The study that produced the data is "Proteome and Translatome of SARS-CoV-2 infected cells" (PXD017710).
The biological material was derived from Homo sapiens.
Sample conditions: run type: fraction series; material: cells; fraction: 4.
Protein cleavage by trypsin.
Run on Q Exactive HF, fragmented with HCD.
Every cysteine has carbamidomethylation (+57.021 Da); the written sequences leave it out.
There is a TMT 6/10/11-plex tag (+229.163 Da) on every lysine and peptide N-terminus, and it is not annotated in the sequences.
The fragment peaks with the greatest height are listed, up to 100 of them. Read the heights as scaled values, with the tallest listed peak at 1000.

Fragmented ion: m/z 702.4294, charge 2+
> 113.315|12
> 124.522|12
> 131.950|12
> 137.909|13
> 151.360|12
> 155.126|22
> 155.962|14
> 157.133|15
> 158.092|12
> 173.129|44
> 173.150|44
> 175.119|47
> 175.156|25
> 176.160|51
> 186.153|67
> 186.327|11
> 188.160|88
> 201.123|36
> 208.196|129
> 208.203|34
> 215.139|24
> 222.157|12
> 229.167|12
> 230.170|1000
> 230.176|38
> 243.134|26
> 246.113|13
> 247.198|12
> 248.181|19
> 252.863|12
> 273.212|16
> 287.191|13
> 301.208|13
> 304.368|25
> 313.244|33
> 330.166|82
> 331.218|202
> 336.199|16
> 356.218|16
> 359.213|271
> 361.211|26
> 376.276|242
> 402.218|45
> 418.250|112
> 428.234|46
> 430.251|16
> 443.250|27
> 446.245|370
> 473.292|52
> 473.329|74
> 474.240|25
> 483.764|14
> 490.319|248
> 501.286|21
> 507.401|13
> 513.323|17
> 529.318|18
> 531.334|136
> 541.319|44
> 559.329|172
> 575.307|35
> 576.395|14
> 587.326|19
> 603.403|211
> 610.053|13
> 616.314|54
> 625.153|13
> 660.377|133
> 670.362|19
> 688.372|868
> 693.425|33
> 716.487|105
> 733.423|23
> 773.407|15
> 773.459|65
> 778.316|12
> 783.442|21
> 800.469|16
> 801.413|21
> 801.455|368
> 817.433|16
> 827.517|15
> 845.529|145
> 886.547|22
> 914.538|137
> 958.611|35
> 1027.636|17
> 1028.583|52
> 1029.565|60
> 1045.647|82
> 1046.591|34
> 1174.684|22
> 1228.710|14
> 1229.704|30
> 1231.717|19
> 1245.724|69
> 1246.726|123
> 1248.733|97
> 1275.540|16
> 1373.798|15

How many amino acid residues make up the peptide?
8 residues in total.

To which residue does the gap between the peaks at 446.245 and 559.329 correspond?
Taking the difference yields 113.084, in agreement with leucine or isoleucine (L/I), residue mass 113.084.

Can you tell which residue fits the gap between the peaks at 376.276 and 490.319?
Between the peaks lies a gap of 114.043, matching asparagine (N), for which the residue mass is 114.043.

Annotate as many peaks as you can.
230.170 [intact tag], 688.372 [b4], 446.245 [b2], 801.455 [b5], 359.213 [b1], 490.319 [y2], 376.276 [y1], 603.403 [y3], 331.218 [a1], 559.329 [b3], 845.529 [y5], 914.538 [b6], 531.334 [a3], 660.377 [a4], 418.250 [a2], 716.487 [y4], 1045.647 [y7], 330.166 [SIE internal], 773.459 [a5], 1028.583 [b7], 473.292 [y2-NH3], 428.234 [b2-H2O], 173.129 [SI-CO internal], 541.319 [b3-H2O], 201.123 [SI internal], 958.611 [y6], 693.425 [parent-H2O++], 443.250 [SIEI internal], 243.134 [IE internal], 215.139 [IE-CO internal], 886.547 [a6], 783.442 [b5-H2O], 670.362 [b4-H2O], 1027.636 [y7-H2O], 356.218 [IEI internal], 827.517 [y5-H2O]

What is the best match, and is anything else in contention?
ESIEIINK
How sure: 0.99